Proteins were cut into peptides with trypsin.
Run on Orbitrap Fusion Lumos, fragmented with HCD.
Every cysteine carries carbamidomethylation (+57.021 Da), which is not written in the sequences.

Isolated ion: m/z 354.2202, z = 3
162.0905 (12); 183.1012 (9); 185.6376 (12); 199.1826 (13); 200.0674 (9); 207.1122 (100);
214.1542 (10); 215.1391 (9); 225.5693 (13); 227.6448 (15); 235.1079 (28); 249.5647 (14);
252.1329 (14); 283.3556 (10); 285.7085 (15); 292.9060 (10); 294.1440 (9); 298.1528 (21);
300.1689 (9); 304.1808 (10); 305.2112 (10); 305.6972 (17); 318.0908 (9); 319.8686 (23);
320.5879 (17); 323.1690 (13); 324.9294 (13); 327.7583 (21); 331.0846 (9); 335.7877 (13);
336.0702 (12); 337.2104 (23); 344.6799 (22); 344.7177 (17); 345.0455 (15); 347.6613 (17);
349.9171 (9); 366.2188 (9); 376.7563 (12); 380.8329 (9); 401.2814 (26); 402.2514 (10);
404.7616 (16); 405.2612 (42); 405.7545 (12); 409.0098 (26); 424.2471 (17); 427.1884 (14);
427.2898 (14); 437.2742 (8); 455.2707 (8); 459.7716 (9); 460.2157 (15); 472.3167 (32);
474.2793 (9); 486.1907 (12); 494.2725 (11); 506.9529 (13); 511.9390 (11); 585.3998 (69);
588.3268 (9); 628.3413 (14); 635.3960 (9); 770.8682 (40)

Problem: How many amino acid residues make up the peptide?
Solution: It has 9 residues.

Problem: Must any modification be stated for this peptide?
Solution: Yes, it bears a SILAC label on K9.

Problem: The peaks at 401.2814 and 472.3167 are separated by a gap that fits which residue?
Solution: That is a gap of 71.0353, so it matches alanine (A) (residue mass 71.0371).

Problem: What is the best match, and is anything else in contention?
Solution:
* SFQIIAHLK[Label:2H(4)] (strong)

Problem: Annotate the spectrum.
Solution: y3 (401.28) | y4 (472.32) | y5 (585.40) | b2 (235.11) | y7-NH3 2+ (405.26) | a2 (207.11)

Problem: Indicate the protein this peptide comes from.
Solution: Inhibitor of nuclear factor kappa-B kinase-interacting protein (IKBIP, Q70UQ0), residues 112 to 120.

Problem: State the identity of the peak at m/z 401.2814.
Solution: The ion y3 gives the peak at m/z 401.2814; it corresponds to the last 3 residues (HLK), charge 1+.

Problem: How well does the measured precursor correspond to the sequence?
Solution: Computed m/z 354.2199, giving +0.8 ppm error.